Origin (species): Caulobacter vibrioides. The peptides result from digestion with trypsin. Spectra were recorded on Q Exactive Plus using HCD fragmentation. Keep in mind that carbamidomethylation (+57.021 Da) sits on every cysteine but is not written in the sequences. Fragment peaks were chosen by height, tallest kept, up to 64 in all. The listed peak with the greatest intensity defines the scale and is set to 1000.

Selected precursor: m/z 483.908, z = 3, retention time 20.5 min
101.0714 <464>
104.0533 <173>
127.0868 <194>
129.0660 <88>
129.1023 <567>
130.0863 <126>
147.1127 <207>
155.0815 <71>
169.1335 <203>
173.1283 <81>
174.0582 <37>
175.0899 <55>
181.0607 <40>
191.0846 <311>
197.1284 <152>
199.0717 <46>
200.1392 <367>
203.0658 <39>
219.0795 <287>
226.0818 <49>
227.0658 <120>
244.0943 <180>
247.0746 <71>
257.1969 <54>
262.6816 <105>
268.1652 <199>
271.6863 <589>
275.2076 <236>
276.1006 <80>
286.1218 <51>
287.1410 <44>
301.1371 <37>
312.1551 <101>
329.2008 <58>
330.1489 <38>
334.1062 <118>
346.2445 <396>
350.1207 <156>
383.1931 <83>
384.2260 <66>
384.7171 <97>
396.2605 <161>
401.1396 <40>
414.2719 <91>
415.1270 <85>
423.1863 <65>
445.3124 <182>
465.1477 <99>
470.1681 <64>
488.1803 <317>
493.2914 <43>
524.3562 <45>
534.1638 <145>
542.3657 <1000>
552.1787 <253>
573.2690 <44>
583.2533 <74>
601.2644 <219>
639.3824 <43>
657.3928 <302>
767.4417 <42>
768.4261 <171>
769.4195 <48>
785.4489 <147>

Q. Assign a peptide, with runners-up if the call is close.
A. M[+15.9949]AMDSLQDPVAKK
Estimated confidence: 98%

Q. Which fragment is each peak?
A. 101.0714 imm Q, 104.0533 imm M, 129.1023 y1-H2O, 130.0863 y1-NH3, 147.1127 y1, 155.0815 b2-CH4SO, 169.1335 internal PV-CO, 191.0846 a2, 197.1284 internal PV, 200.1392 internal AK, 203.0658 internal DS, 219.0795 b2, 244.0943 internal QD, 247.0746 internal MD, 257.1969 y2-H2O, 268.1652 internal PVA, 271.6863 y5^2+, 275.2076 y2, 286.1218 b3-CH4SO, 312.1551 internal DPV, 329.2008 y6^2+, 334.1062 internal MDS, 346.2445 y3, 350.1207 b3, 383.1931 internal DPVA, 384.2260 y7-H2O^2+, 384.7171 y7-NH3^2+, 396.2605 internal PVAK, 445.3124 y4, 465.1477 b4, 488.1803 b5-CH4SO, 493.2914 y9^2+, 534.1638 b5-H2O, 542.3657 y5, 552.1787 b5, 601.2644 b6-CH4SO, 639.3824 y6-H2O, 657.3928 y6, 767.4417 y7-H2O, 768.4261 y7-NH3, 785.4489 y7

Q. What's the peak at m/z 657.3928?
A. The identity of the m/z 657.3928 peak is y6: the last 6 residues (DPVAKK), charge 1+.

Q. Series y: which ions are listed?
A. y1, y2, y3, y4, y5, y6, y7 and y9.

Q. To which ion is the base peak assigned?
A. The signal at m/z 542.3657 is annotated y5: the last 5 residues (PVAKK), charge 1+.

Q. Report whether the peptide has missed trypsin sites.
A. Total missed: 1 (after K12).